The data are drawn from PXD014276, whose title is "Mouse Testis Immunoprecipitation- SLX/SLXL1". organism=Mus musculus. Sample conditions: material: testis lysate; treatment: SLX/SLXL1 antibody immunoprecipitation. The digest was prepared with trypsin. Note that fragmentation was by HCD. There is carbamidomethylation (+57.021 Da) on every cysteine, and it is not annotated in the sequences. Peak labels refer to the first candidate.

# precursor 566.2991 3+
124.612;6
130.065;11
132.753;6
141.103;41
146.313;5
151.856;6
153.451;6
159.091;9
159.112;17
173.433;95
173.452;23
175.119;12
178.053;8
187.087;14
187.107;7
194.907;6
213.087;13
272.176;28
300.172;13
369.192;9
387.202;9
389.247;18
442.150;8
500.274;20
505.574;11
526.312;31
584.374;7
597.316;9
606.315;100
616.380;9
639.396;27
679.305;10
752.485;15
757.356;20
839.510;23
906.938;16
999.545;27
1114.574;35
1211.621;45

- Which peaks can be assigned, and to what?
  y1 +R (175.119); y3 +TL (389.247); y4 +H (526.312); y5 +L (639.396); y6 +L (752.485); y7 +S (839.510); y8 +C (999.545); y8++ (500.274); y9 +D (1114.574); y10 +P (1211.621); y10++ (606.315); b2 +LW (300.172); b3 +S (387.202); y10-H2O++ (597.316); b3-H2O (369.192); a2 (272.176); int(SV-CO) (159.112); int(SV) (187.107); int(PD) (213.087); W immonium (159.091)

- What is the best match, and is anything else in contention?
  #1 LWSVPDCSLLHTLR: firm, 99%

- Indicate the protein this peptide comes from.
  U4/U6 small nuclear ribonucleoprotein Prp4 (Prpf4, Q9DAW6), residues 256 to 269.

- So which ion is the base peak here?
  m/z 606.315 is due to y10++, that is, the last 10 residues (PDCSLLHTLR), charge 2+.